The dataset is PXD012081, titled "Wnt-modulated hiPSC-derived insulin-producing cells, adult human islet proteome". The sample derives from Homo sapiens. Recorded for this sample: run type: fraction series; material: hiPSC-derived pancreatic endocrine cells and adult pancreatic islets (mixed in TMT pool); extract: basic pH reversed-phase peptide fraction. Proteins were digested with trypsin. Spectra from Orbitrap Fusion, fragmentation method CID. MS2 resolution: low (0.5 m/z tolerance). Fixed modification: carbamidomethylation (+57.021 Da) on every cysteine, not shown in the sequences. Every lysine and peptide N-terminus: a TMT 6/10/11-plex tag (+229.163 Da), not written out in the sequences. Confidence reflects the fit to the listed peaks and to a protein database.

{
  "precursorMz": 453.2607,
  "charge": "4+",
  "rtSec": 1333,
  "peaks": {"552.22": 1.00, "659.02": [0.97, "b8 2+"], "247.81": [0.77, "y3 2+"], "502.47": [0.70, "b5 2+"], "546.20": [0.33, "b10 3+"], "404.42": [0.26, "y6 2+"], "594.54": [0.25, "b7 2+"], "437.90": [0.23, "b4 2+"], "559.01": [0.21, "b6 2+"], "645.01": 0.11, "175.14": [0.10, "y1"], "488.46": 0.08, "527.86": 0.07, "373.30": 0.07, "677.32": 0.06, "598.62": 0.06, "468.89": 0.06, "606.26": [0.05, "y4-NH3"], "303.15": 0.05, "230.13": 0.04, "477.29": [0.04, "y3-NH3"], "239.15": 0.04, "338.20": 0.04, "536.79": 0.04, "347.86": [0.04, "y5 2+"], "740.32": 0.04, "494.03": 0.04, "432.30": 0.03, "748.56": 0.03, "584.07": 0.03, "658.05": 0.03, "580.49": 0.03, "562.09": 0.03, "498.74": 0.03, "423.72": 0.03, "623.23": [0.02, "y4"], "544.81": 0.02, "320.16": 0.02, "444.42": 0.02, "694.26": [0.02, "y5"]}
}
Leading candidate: SAKEEIAEYRR
Estimated probability: 0.99
Calculated monoisotopic mass: 1809.0150 Da
Explained intensity: 65%
Bond coverage: 6 of 10
Protein: Neurofilament medium polypeptide (NEFM, P07197)
Protein's organism: Homo sapiens
Observed mass: 1809.014 Da